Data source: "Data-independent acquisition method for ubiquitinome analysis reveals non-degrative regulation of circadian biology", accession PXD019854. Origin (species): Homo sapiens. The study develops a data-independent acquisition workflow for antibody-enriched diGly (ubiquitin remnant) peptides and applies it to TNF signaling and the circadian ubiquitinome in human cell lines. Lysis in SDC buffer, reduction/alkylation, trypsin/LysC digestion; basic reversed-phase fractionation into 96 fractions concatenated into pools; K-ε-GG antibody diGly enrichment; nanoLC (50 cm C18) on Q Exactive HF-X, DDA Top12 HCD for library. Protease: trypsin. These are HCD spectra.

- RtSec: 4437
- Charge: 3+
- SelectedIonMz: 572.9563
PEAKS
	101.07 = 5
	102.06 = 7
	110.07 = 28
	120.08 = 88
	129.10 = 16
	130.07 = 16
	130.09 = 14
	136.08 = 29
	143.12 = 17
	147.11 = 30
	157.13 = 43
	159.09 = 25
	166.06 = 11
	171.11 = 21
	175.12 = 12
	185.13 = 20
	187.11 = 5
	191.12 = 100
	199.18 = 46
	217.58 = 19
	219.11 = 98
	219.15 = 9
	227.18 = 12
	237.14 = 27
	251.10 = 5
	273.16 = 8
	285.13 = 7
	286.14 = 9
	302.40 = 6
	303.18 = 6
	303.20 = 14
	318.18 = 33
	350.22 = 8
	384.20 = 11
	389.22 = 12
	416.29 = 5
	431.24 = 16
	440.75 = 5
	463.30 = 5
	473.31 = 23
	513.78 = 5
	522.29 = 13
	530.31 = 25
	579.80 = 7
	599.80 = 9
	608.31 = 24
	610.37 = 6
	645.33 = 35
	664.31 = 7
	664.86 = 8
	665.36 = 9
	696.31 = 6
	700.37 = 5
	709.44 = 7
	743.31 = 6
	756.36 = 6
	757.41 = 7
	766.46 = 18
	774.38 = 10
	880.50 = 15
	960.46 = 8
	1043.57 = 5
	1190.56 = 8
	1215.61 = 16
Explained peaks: y1+ = 175.12; y2+ = 303.18; y3+ = 431.24; y4+ = 530.31; y5+ = 645.33; y6+ = 774.38; y7+ = 960.46; y10++ = 696.31; b2+ = 227.18; b4+ = 463.30; b5+ = 610.37; b6+ = 757.41; y6-H2O+ = 756.36; y9-CH4SO+ = 1190.56; y10-CH4SO++ = 664.31; a2+ = 199.18; internal IVH = 350.22; internal VHF = 384.20; imm Q = 101.07; imm E = 102.06; imm H = 110.07; imm F = 120.08; imm W = 159.09
Proposed peptide: IIVHFM[Oxidation]WEDVQQR
Estimated probability: 0.99
Chemical formula: C78H117N21O21S
Theoretical neutral mass: 1715.8454 Da
Backbone bonds with an ion: 11 of 12
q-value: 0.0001
Protein match: Ubiquinol-cytochrome c reductase complex assembly factor 1 (UQCC1, Q9NVA1)
Residues: 174-186
Organism: Homo sapiens
Order not fixed by the main ion series: none